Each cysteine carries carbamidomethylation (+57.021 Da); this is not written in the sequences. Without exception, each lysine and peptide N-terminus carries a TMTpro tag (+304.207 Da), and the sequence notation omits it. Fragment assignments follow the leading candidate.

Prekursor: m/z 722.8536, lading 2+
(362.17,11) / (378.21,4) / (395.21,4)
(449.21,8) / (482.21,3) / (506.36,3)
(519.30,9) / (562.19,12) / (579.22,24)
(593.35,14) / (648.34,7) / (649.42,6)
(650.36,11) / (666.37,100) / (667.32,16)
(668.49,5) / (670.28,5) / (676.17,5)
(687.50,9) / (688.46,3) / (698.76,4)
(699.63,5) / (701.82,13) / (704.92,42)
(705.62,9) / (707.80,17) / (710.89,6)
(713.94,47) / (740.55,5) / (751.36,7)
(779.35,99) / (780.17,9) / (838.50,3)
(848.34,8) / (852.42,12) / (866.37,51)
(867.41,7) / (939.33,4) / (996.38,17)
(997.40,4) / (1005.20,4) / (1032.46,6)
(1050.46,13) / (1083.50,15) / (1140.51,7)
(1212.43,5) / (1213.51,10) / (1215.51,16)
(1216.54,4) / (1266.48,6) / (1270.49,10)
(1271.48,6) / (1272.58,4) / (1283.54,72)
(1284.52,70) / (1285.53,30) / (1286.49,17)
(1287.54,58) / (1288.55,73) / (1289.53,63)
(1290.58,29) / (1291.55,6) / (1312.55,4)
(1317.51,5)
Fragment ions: 666.37 is y6, 779.35 is b6, 866.37 is b7, 713.94 is precursor-H2O^2+, 579.22 is y5, 996.38 is y10, 667.32 is y6 isotope, 1083.50 is y11, 593.35 is b4, 1050.46 is b9, 852.42 is y8, 562.19 is y5-NH3, 362.17 is b1, 650.36 is b5, 1213.51 is b10, 1270.49 is b11, 780.17 is b6 isotope, 848.34 is b7-H2O, 449.21 is b2, 648.34 is y6-H2O, 751.36 is a6, 867.41 is b7 isotope, 1271.48 is b11 isotope, 1032.46 is b9-H2O, 997.40 is y10 isotope, 395.21 is y3, 939.33 is y9, 378.21 is y3-NH3, 482.21 is y4, 506.36 is b3
Interpretation: GSGSGQ[Deamidated]SPSYGR
Match probability: 99%
Modified residues: deamidation on Q6 | Molecular formula: C53[13C]7H94N16[15N]2O23 | Theoretical neutral mass: 1443.6915 Da | Precursor mass error: +0.8 ppm | Explained intensity: 47% | Backbone bonds with an ion: 11 of 11 | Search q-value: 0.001 | Species: Homo sapiens | Order not shown by the fragments: none

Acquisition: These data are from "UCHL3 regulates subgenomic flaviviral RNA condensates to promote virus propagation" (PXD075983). The sample analysed here came from Homo sapiens. Proteins were proteolysed with trypsin. MS2 spectra: CID, acquired on Q Exactive HF. Fragment masses are of low resolution, good to about 0.5 m/z.